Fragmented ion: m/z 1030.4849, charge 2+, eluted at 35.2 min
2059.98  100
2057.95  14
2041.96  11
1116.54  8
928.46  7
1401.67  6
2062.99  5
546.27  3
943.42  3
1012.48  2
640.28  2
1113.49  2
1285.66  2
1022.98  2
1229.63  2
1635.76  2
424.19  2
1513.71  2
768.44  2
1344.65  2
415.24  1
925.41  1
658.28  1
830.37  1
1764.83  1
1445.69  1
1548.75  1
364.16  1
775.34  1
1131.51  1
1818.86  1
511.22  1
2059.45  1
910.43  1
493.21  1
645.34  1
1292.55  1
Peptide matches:
  EIKDEC(+57.02)PSAFDGLYFLR, 55%
  another sequence or form, 45%
Peak labels:
| m/z | ion |
|---|---|
| 768.44 | y6 |
| 1285.66 | y11 |
| 1445.69 | y12 |
| 775.34 | b6 |
| 1292.55 | b11 |
| 2059.98 | prec |

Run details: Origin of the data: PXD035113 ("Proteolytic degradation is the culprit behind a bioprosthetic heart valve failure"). Taxon: Homo sapiens. The enzyme used for digestion was trypsin. Measurements were performed with maXis as the instrument.